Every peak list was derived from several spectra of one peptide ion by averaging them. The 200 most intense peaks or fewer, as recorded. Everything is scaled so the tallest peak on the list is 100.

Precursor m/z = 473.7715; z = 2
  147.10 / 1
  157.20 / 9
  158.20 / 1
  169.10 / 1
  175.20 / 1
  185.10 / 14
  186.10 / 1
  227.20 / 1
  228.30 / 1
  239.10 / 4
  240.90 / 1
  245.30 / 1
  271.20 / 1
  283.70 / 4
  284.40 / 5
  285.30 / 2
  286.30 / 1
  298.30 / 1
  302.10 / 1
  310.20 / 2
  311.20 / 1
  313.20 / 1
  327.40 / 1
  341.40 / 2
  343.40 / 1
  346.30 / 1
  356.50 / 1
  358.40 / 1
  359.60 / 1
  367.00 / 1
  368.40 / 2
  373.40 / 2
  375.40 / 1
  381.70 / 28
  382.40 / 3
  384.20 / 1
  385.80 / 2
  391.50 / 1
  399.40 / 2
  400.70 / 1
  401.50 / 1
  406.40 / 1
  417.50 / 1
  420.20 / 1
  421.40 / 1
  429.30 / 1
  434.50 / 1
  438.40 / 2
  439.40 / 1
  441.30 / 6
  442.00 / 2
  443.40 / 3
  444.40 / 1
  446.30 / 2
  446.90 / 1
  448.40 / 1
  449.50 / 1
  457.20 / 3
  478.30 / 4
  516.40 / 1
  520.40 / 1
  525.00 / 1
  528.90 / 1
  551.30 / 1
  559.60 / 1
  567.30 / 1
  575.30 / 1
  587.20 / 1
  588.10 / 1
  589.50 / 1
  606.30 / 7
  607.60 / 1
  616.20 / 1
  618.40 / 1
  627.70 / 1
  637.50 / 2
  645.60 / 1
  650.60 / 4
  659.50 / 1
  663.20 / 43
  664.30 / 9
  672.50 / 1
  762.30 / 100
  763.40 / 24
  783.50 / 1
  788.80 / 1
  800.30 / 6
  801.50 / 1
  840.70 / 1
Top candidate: AIVGQPAYK
Match confidence: 0.99
Lower-ranked matches: none found
Chemical formula: C44H71N11O12 | Theoretical neutral mass: 945.5284 Da | Explained intensity: 75% | Bond coverage: 7 of 8 | Protein: Bifunctional aldehyde-alcohol dehydrogenase AdhE (adhE, P0A9Q7) | Position in protein: 295-303 | Stretches of unproven order: P6-A7
Fragment matches: 157.20 -> a2 | 185.10 -> b2 | 284.40 -> b3 | 310.20 -> y2 | 381.70 -> y7^2 | 438.40 -> y8^2 | 441.30 -> a5 | 478.30 -> y4 | 606.30 -> y5 | 663.20 -> y6 | 664.30 -> y6 13C | 762.30 -> y7 | 763.40 -> y7 13C | 800.30 -> b8

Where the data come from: The sample comes from Escherichia coli. Fragmentation technique: CID. Fragment tolerance: 0.5 m/z.